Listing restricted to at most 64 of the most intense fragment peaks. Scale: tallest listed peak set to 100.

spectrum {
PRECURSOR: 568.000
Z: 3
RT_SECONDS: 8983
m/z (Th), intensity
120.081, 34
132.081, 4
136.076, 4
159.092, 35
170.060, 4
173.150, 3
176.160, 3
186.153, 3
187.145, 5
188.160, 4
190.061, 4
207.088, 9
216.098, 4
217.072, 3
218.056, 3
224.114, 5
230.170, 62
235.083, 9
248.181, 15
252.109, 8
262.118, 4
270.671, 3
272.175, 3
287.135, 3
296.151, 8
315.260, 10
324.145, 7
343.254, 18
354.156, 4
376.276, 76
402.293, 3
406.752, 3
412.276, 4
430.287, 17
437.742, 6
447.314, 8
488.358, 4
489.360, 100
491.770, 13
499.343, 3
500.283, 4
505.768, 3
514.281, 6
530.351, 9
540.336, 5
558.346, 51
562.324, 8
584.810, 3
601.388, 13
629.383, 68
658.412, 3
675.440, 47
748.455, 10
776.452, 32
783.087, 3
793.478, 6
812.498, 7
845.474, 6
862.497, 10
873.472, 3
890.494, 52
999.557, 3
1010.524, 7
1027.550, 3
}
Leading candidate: (tmt)-LSQAFNHWLK(tmt) (very high, 99%)
Molecular formula: C75[13C]8H126N18[15N]2O18 | Theoretical neutral mass: 1700.9768 Da | Bonds covered: 9 of 9 | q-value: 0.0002 | Taxon: Homo sapiens | Measured neutral mass: 1700.978 Da | Residues whose order the peaks leave open: none
Annotation:
y1 376.28
y2 489.36
y3 675.44
y4 812.50
y4++ 406.75
b1 343.25
b2 430.29
b3 558.35
b4 629.38
b5 776.45
b6 890.49
b7 1027.55
b7++ 514.28
y3-NH3 658.41
b2-H2O 412.28
b3-H2O 540.34
b6-NH3 873.47
b7-NH3 1010.52
b7-NH3++ 505.77
a1 315.26
a2 402.29
a3 530.35
a4 601.39
a5 748.46
a6 862.50
a7 999.56
precursor-NH3+++ 562.32
int. SQ 216.10
int. NH-CO 224.11
int. NH 252.11
int. FN 262.12
int. SQA 287.14
int. HW-CO 296.15
int. HW 324.15
imm(F) 120.08
imm(W) 159.09
intact tag 230.17

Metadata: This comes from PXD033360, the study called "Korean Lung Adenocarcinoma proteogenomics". Sample origin: Homo sapiens. Sample conditions: material: lung tissue; clinical group: never-smoker lung adenocarcinoma without EGFR or ALK alteration; extract: tryptic peptides, high-pH reversed-phase fraction, global proteome; fraction: 4. Enzyme used for proteolysis: trypsin. How were the spectra acquired? On Q Exactive, using HCD.